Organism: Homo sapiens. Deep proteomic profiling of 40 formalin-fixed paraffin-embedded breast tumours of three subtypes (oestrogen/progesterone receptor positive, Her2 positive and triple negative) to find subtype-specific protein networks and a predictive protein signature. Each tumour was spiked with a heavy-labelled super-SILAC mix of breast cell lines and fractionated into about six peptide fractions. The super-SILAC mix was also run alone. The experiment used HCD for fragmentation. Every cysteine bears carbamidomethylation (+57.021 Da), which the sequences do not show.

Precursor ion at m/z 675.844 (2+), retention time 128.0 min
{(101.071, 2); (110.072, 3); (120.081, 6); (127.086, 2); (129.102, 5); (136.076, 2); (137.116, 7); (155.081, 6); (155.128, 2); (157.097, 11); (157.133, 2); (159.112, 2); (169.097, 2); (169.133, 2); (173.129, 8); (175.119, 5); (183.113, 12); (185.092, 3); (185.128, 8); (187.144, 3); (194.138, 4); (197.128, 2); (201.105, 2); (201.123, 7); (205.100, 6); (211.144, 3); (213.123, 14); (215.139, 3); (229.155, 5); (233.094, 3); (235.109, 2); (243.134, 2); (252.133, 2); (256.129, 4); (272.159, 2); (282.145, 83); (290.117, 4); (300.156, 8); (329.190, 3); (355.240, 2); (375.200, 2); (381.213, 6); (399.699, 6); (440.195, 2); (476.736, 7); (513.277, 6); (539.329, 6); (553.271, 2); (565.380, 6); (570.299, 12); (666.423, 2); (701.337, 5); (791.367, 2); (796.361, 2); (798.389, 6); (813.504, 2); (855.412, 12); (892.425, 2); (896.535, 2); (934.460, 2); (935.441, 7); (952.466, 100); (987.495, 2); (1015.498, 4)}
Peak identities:
mz,ion
175.119,y(1)
329.190,y(3)
513.277,y(5)
570.299,y(6)
701.337,y(7)
798.389,y(8)
399.699,y(8)^2
855.412,y(9)
952.466,y(10)
476.736,y(10)^2
213.123,b(2)
300.156,b(3)
553.271,y(6)-NH3
934.460,y(10)-H2O
935.441,y(10)-NH3
282.145,b(3)-H2O
381.213,b(4)-H2O
185.128,a(2)
272.159,a(3)
127.086,internal PG-CO
155.081,internal PG
157.097,internal PS-CO
169.133,internal VP-CO
173.129,internal IS-CO
183.113,internal IS-H2O
185.092,internal PS
197.128,internal VP
201.123,internal IS
252.133,internal PGP
440.195,internal PGPMG
Best hit: [Acetyl]-GISVPGPMGPSGPR
Confidence in the match: 99%
Other candidates: none in contention
Chemical formula: C58H95N17O18S
Theoretical neutral mass: 1349.6762 Da
Explained intensity: 76%
Bonds covered: 10 of 13
Organism: Homo sapiens
Observed mass: 1349.673 Da